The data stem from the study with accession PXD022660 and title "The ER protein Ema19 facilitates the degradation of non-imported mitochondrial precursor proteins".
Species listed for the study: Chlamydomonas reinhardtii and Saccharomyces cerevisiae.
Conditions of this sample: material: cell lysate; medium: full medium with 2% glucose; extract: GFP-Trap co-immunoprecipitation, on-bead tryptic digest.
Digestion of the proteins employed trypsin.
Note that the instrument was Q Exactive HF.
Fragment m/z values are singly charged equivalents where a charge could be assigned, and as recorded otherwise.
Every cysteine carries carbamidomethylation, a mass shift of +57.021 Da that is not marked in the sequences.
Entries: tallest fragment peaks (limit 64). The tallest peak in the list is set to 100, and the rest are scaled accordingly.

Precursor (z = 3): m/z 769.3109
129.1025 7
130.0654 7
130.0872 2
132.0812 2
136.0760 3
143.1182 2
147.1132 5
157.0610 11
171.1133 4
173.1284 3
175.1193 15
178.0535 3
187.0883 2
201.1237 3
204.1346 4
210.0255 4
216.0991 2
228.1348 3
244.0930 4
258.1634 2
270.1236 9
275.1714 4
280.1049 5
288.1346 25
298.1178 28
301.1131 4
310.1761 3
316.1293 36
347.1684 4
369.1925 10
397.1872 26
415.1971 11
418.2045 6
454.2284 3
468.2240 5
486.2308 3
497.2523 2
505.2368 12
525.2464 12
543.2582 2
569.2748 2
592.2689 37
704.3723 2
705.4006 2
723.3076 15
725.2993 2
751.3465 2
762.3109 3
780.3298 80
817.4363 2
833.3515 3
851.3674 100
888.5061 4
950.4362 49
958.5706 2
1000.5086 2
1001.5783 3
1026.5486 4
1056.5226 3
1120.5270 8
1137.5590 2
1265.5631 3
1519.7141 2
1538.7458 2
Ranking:
* EGGEGGNSCHNPTPSDDAWYR	weak, 60%
Measured neutral mass: 2304.911 Da
Peak annotations: 175.1193 -> y1; 244.0930 -> b3; 216.0991 -> a3; 136.0760 -> Imm-Y